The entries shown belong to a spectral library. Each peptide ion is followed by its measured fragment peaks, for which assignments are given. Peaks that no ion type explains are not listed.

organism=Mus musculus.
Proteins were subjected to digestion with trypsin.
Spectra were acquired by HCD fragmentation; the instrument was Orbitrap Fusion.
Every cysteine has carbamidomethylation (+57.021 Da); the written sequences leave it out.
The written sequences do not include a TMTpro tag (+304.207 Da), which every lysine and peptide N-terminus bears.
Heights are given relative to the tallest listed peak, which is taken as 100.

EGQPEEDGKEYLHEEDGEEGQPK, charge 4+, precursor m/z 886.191
```
110.072|10 immonium H
136.076|4 immonium Y
274.691|16 y2^2
305.215|8 whole tag
434.257|5 b1
451.321|15 y1
548.375|100 y2
619.339|23 b3
707.698|11 b13^3
733.452|17 y4
750.713|13 b14^3
789.913|5 b9^2
793.731|7 b15^3
832.070|14 b16^3
845.429|6 b5
851.078|8 b17^3
854.441|14 b10^2
862.496|7 y5
881.939|8 precursor-NH3^4
894.091|21 b18^3
935.973|15 b11^2
937.104|21 b19^3
956.116|17 b20^3
992.513|23 b12^2
998.798|7 b21^3
1048.566|7 y7
1089.504|12 b7
```
Certainty: 0.99

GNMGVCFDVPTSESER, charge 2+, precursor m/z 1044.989
```
175.119|28 y1
362.237|9 b1
391.196|11 y3
476.281|15 b2
607.322|18 b3
763.411|27 b5
805.371|43 y7
904.440|100 y8
1036.476|12 precursor-NH3^2
1166.544|11 y10
1185.538|47 b8
1326.571|11 y11
1482.659|11 y13
```
Certainty: 0.99